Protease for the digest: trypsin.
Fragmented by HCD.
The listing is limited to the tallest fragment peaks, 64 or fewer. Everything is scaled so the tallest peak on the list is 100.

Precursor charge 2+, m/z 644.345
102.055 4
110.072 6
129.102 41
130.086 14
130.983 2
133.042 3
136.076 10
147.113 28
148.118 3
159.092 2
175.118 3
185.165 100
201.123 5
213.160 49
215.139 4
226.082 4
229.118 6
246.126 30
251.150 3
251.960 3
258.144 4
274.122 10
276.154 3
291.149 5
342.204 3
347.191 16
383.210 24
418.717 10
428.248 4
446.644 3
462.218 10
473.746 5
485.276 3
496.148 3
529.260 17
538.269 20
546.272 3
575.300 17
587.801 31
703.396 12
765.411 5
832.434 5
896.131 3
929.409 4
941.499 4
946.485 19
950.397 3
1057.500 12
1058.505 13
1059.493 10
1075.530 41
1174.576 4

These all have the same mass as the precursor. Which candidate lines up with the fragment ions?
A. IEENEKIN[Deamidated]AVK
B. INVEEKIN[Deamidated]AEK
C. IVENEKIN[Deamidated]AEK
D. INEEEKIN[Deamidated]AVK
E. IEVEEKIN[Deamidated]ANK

Answer: C (IVENEKIN[Deamidated]AEK). For the b and y ions, the match counts are 3 for A, 10 for B, 16 for C, 3 for D and 6 for E.

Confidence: 99%
Explained peaks: 147.113 y1, 276.154 y2, 347.191 y3, 462.218 y4, 575.300 y5, 703.396 y6, 832.434 y7, 946.485 y8, 473.746 y8^2+, 1075.530 y9, 538.269 y9^2+, 1174.576 y10, 587.801 y10^2+, 213.160 b2, 342.204 b3, 941.499 b8, 129.102 y1-H2O, 130.086 y1-NH3, 258.144 y2-H2O, 1057.500 y9-H2O, 1058.505 y9-NH3, 529.260 y9-H2O^2+, 185.165 a2, 201.123 internal VE-CO, 229.118 internal VE, 428.248 internal KIN[Deamidated]A, 102.055 imm E, 148.118 y1 iso1